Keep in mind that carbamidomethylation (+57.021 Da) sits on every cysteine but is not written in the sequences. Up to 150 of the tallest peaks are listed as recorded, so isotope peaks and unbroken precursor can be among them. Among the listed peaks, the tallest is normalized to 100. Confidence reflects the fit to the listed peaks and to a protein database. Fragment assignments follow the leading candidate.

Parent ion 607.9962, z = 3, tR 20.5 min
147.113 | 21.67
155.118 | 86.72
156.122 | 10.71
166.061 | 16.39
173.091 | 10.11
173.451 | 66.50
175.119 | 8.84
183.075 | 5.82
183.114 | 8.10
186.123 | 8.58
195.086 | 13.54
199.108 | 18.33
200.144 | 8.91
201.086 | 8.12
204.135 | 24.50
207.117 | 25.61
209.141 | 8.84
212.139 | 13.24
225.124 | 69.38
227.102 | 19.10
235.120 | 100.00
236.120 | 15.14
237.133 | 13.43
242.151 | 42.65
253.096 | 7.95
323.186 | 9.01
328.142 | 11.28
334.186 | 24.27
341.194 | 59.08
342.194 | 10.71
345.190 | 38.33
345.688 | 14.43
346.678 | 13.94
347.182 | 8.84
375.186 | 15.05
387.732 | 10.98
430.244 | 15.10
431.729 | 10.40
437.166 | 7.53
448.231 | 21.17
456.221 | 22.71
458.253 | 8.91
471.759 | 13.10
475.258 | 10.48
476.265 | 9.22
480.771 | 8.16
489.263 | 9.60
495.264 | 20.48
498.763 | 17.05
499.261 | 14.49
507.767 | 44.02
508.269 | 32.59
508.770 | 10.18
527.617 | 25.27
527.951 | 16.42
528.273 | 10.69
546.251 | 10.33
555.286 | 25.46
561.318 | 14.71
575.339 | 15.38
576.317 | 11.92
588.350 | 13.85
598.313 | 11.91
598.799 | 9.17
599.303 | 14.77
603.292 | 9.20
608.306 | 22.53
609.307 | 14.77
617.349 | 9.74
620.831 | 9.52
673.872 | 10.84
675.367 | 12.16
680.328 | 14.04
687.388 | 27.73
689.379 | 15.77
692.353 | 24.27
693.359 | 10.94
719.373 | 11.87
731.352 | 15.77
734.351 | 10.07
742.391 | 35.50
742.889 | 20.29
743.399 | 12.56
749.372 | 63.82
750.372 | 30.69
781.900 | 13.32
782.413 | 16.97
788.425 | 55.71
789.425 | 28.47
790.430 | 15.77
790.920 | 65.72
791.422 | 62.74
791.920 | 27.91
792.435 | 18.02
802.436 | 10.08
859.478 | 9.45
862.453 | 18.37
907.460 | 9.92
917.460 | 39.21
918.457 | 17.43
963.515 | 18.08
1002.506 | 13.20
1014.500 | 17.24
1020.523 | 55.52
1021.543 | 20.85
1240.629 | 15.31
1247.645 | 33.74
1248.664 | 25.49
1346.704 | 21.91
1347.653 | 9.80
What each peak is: {"147.113": "y1", "204.135": "y2", "341.194": "y3", "456.221": "y4", "555.286": "y5", "692.353": "y6", "346.678": "y6^2", "749.372": "y7", "375.186": "y7^2", "862.453": "y8", "431.729": "y8^2", "963.515": "y9", "1020.523": "y10", "1247.645": "y12", "1346.704": "y13", "673.872": "y13^2", "742.391": "y14^2", "495.264": "y14^3", "790.920": "y15^2", "527.617": "y15^3", "242.151": "b2", "575.339": "b5", "689.379": "b6", "345.190": "b6^2", "859.478": "b8", "430.244": "b8^2", "480.771": "b9^2", "186.123": "y2-H2O", "731.352": "y7-H2O", "1002.506": "y10-H2O", "781.900": "y15-H2O^2", "782.413": "y15-NH3^2", "225.124": "b2-NH3", "458.253": "b4-H2O", "471.759": "b9-H2O^2", "675.367": "b13-NH3^2", "195.086": "internal GH", "209.141": "internal HV-CO", "235.120": "internal PH", "237.133": "internal HV", "253.096": "internal DH", "334.186": "internal PHV", "448.231": "internal PHVN", "561.318": "internal PHVNI", "236.120": "internal PH M+1", "342.194": "y3 M+1", "347.182": "y6^2 M+1", "527.951": "y15^3 M+1", "693.359": "y6 M+1", "742.889": "y14^2 M+1", "750.372": "y7 M+1", "791.422": "y15^2 M+1", "791.920": "y15^2 M+2"}
Candidate sequences:
1. [Delta:H(2)C(2)]-SKPHVNIGTIGHVDHGK: fair
Precursor neutral mass: 1820.967 Da

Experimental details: The sample derives from Fusobacterium nucleatum subsp. nucleatum ATCC 23726. The protease here was trypsin. Spectra were recorded on Orbitrap Fusion using HCD fragmentation.